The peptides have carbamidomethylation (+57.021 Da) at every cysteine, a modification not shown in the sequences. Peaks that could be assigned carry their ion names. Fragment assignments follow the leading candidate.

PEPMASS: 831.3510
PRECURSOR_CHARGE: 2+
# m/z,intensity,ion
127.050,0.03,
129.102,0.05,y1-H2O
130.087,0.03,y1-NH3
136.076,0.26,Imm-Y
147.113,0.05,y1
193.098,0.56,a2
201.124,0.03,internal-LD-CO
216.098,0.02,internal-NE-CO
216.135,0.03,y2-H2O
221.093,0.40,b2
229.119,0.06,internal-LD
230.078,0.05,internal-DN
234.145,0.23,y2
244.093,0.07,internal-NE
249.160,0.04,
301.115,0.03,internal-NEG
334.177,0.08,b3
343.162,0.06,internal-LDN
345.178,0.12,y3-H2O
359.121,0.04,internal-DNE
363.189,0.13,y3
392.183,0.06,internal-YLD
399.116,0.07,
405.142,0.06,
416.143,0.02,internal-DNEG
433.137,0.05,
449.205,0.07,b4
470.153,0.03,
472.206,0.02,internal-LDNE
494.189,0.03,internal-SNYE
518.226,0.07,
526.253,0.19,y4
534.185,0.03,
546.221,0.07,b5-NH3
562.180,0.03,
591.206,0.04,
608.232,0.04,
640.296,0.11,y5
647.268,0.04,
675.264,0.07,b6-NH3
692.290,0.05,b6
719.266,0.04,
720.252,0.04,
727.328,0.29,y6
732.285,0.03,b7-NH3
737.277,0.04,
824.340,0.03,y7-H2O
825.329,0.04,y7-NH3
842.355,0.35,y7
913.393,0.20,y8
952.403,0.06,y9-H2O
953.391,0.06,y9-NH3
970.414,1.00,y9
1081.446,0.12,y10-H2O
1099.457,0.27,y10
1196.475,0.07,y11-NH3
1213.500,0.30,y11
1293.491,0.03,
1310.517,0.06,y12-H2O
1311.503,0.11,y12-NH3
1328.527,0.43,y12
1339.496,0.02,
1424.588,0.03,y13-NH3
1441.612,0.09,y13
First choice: GYLDNEGAN(deam)SNYESK
Estimated confidence: 99%
Could also be: -
Elemental formula: C69H100N18O30; Intensity explained: 91%; Measured neutral mass: 1660.687 Da; Order taken from the database: G1-Y2

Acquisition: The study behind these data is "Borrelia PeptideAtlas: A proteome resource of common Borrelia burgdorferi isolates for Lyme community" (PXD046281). The analysed material came from Borreliella burgdorferi. Sample conditions: run type: fraction series; strain: B31-5A4; extract: total proteome, high pH reversed-phase fractionation; fraction: fraction 6.